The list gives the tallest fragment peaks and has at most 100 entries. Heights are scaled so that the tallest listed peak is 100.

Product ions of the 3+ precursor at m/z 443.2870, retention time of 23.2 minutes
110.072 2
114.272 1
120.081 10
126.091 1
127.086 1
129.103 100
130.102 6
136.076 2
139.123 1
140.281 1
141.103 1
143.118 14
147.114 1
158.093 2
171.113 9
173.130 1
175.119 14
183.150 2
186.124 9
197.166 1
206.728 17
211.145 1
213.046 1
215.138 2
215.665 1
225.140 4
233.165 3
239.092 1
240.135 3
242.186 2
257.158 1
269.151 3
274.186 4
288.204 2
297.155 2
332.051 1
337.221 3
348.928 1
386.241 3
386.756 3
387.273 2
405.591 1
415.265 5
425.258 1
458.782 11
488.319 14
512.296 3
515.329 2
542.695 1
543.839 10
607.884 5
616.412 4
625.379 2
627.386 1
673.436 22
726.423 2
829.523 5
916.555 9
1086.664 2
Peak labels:
y1 +R 175.119
y2 +V 274.186
y3 +I 387.273
y4 +T 488.319
y5 +K 616.412
y6 +G 673.436
y6++ 337.221
y7++ +V 386.756
y8 +G 829.523
y8++ 415.265
y9 +S 916.555
y9++ 458.782
y10++ +L 515.329
y11 +G 1086.664
y11++ 543.839
y12++ +K 607.884
y12+++ 405.591
b2 +LK 242.186
y1-NH3 158.093
y2-NH3 257.158
b3-H2O++ 141.103
int. KGLS 386.241
First choice: LKGLSGVGKTIVR
Reliability: secure, 99%
Mods: none | Mass error: +3.3 ppm | Intensity explained: 36% | Bonds covered: 12 of 12 | Source protein: DNA-directed RNA polymerase subunit Rpo1C (rpo1C, Q8U0M5) | Location: 225-237 | Observed mass: 1326.839 Da | Residues the ladder does not order: none

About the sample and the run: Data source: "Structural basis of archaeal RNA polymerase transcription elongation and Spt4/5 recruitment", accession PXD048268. Sampled organism(s): Pyrococcus furiosus. His-tag pulldown on MagneHis beads from lysed cells, acetone precipitation, SDS-PAGE with 23 gel slices, in-gel trypsin digestion, C18 nanoLC, Q Exactive HF DDA Top30; Mascot-merged results per lane. Proteins were proteolysed with trypsin. Measured on Q Exactive HF.